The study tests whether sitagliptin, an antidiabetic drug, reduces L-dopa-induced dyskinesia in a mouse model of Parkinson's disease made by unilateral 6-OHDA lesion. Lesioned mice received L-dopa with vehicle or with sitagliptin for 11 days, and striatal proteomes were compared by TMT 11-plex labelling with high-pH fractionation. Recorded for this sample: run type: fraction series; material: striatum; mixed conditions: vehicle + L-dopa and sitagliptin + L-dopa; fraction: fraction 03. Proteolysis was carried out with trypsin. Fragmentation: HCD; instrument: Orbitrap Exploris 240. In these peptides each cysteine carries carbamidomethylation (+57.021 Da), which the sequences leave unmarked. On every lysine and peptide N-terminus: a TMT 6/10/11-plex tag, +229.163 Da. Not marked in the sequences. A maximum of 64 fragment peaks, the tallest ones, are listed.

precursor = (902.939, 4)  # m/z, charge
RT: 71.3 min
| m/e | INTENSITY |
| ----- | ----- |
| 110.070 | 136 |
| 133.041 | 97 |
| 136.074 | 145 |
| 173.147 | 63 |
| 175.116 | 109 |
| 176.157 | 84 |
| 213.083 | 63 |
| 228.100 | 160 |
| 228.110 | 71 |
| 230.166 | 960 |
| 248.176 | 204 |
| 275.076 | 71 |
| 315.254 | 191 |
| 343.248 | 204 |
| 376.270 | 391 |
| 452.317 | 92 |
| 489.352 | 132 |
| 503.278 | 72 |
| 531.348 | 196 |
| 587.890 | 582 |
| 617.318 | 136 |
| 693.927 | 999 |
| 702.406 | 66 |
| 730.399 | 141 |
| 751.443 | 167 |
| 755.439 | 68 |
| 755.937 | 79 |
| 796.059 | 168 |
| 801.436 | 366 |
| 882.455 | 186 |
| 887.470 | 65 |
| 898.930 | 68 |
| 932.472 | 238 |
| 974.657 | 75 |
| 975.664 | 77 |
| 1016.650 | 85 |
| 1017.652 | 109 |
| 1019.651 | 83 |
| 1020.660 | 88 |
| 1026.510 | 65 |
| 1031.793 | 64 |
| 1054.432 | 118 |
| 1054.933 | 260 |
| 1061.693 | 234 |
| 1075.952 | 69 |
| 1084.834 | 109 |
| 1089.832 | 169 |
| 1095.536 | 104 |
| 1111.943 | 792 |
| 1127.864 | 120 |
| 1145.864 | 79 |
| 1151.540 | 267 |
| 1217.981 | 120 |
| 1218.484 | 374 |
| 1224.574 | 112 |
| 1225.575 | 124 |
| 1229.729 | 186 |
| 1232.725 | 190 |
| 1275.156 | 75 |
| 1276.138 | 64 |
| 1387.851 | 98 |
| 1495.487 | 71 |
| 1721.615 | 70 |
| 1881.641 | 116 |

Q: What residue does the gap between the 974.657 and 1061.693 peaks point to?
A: The distance between the peaks is 87.036, which fits the residue mass of serine (S), 87.032.

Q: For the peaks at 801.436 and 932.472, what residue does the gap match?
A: Subtraction gives 131.036, which matches the residue mass of methionine (M) (131.040).

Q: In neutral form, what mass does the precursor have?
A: M = (m/z − 1.00728) × 4 = 3607.727 Da.

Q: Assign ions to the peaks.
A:
376.27: y1
489.35: y2
452.32: y4^2+
974.66: y5
1061.69: y6
531.35: y6^2+
587.89: y7^2+
693.93: y9^2+
751.44: y10^2+
343.25: b1
503.28: b2
617.32: b4
730.40: b5
801.44: b6
932.47: b7
1095.54: b8
1224.57: b9
1054.43: b15^2+
1111.94: b16^2+
1217.98: b18^2+
1026.51: y14-17^2+
315.25: a1
702.41: a5
213.08: int. DP
275.08: int. CGG
133.04: immonium C(cam)
136.07: immonium Y
230.17: cleaved tag
975.66: y5 isotope
1054.93: b15^2+ isotope
1225.58: b9 isotope

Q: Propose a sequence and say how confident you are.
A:
1. ICGGLAMYECRECYDDPDISAGKIK	99%

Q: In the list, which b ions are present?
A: b1, b2, b4, b5, b6, b7, b8, b9, b15, b16 and b18.

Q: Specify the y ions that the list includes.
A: y1, y2, y4, y5, y6, y7, y9 and y10.